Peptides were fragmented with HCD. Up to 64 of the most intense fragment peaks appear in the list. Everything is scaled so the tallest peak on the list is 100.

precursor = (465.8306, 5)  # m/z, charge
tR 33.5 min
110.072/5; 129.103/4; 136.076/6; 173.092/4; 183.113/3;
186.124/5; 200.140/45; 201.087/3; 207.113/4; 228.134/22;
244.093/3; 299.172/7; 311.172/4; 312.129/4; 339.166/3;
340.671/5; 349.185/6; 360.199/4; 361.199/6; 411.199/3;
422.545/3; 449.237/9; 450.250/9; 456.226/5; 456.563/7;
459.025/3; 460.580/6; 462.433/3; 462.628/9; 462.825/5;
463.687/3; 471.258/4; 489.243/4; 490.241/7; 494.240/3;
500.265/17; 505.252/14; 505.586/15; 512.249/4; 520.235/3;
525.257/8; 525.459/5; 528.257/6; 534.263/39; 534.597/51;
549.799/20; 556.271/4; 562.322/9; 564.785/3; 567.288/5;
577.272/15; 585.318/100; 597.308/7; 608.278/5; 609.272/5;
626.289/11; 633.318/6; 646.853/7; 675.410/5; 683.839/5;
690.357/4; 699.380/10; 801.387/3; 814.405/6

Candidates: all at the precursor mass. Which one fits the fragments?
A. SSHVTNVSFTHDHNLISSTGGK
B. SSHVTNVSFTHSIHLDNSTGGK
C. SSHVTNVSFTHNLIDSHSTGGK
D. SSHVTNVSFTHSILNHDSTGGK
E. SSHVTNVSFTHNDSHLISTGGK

Candidate E: SSHVTNVSFTHNDSHLISTGGK. b and y ions that find a matching peak: 13 for A, 13 for B, 13 for C, 13 for D and 16 for E.

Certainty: very high
What each peak is: 110.072 (H immonium) | 129.103 (y1-18) | 173.092 (y4-17(2+)) | 186.124 (y2-18) | 312.129 (b3) | 411.199 (b4) | 422.545 (y12(3+)) | 449.237 (y5) | 450.250 (y9(2+)) | 456.226 (y13(3+)) | 456.563 (y13(3+)+i) | 462.433 (precursor-17(5+)) | 494.240 (b5-18) | 505.252 (y14(3+)) | 505.586 (y14(3+)+i) | 512.249 (b5) | 534.263 (y15(3+)) | 534.597 (y15(3+)+i) | 556.271 (y11-17(2+)) | 562.322 (y6) | 564.785 (y11(2+)) | 567.288 (y16(3+)) | 608.278 (b6-18) | 609.272 (b6-17) | 626.289 (b6) | 633.318 (y12(2+)) | 675.410 (y7) | 683.839 (y13(2+))